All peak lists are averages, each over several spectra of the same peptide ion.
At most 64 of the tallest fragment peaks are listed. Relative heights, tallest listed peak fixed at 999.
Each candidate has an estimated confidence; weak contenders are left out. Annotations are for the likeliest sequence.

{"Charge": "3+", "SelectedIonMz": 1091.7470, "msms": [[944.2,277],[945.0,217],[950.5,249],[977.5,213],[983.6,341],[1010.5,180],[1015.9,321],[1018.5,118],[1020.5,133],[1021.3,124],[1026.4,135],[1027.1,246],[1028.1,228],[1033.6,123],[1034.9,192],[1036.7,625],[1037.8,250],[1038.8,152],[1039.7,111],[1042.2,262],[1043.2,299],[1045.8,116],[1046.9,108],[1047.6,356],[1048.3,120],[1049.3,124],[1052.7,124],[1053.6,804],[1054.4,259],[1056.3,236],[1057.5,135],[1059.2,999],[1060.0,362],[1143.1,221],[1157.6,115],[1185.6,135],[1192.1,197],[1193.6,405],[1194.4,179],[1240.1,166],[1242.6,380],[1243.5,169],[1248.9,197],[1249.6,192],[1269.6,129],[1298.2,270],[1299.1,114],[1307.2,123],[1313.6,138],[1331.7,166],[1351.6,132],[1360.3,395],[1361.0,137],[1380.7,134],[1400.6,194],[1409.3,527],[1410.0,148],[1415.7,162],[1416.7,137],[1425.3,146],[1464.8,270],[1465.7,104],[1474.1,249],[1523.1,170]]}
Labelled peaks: {"977.5": "y8", "1192.1": "y19^2", "1242.6": "y20^2 +T", "1307.2": "y21^2 +E", "1380.7": "y22^2 +F", "1409.3": "y23^2 +G", "1523.1": "y25^2 +VE", "1015.9": "y25^3", "1053.6": "y26^3 +I", "1193.6": "y20-H3PO4^2", "1360.3": "y23-H3PO4^2", "1157.6": "b20-H3PO4^2", "1059.2": "precursor-H3PO4^3"}
Peptide matches: {"DIVEGFETNVS[+79.9663]DNEES[+79.9663]DQKDNVDDDER": "medium", "DIVEGFET[+79.9663]NVSDNEES[+79.9663]DQKDNVDDDER": "very low"}
The doubt is over which residue is modified.

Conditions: Organism: Plasmodium falciparum. Fragmentation type: CID. Expect fragment mass errors of up to 0.5 m/z.